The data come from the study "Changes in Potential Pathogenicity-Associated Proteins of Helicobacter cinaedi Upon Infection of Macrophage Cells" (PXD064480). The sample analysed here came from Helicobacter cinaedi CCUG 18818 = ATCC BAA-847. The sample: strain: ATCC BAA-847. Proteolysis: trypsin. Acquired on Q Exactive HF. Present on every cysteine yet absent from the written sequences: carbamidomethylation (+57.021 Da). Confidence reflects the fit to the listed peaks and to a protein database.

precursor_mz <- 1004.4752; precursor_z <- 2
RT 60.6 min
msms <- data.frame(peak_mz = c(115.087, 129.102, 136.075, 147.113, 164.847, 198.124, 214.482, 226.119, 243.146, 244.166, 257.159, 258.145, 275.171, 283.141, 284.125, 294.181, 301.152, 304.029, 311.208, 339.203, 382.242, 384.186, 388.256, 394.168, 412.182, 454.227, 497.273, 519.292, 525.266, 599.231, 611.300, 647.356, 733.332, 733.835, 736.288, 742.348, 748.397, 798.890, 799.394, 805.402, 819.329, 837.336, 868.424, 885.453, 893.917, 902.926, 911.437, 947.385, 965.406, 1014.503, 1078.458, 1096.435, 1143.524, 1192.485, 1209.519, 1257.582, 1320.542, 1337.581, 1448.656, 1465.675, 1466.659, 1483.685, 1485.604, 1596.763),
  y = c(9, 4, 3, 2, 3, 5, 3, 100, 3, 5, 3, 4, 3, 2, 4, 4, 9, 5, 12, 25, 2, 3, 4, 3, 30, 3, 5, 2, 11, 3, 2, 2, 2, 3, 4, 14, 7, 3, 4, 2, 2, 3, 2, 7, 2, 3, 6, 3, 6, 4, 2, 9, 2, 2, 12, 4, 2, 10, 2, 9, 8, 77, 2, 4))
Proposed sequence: DAPQIPENEEHTQMLQK - near certain
Mods: none; Matched intensity: 76%; Bond coverage: 14 of 16; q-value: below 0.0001; Order taken from the database: D1-A2, P6-E7
Peak identities: 129.102 (y1-H2O), 147.113 (y1), 198.124 (int. PQ-CO), 226.119 (int. PQ), 257.159 (y2-H2O), 258.145 (y2-NH3), 275.171 (y2), 284.125 (b3), 339.203 (int. PQI), 384.186 (a4), 388.256 (y3), 394.168 (b4-H2O), 412.182 (b4), 454.227 (int. IPEN), 497.273 (a5), 519.292 (y4), 525.266 (b5), 599.231 (int. PENEE), 647.356 (y5), 733.332 (y12-H2O(2+)), 733.835 (y12-NH3(2+)), 736.288 (int. PENEEH), 742.348 (y12(2+)), 748.397 (y6), 798.890 (y13(2+)), 799.394 (y13(2+) iso1), 868.424 (y7-NH3), 885.453 (y7), 902.926 (y15-NH3(2+)), 911.437 (y15(2+)), 1014.503 (y8), 1143.524 (y9), 1257.582 (y10), 1465.675 (y12-H2O), 1466.659 (y12-NH3), 1483.685 (y12), 1596.763 (y13)